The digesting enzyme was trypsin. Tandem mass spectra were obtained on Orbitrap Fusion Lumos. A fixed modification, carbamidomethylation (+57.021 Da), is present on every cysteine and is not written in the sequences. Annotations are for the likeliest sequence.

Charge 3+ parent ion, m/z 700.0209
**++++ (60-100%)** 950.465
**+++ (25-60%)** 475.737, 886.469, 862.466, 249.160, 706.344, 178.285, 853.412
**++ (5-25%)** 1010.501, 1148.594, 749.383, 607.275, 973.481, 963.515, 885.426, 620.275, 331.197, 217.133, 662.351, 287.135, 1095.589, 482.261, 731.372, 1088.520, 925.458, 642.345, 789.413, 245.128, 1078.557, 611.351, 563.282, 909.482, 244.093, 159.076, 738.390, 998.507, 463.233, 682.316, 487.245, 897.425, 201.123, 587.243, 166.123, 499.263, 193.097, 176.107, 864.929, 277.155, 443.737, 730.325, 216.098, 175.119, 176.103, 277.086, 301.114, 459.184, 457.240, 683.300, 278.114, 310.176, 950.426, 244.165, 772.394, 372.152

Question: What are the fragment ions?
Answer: [(331.197, "y3 +PSK"), (607.275, "y5 +M[Oxidation]E"), (706.344, "y6 +V"), (853.412, "y7 +F"), (950.465, "y8 +P"), (475.737, "y8^2"), (563.282, "b5"), (662.351, "b6 +V"), (749.383, "b7 +S"), (862.466, "b8 +L"), (963.515, "b9 +T"), (482.261, "b9^2"), (1148.594, "b11 +GQ"), (642.345, "y6-64"), (789.413, "y7-64"), (886.469, "y8-64"), (443.737, "y8-64^2"), (731.372, "b7-18"), (159.076, "internal TG"), (201.123, "internal SL"), (217.133, "internal PF-28"), (245.128, "internal PF"), (277.086, "internal M[Oxidation]E"), (287.135, "internal TGQ"), (620.275, "internal PFVM[Oxidation]E")]

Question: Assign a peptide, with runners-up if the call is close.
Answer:
1. KFTGEVSLTGQPFVM[Oxidation]EPSK 99%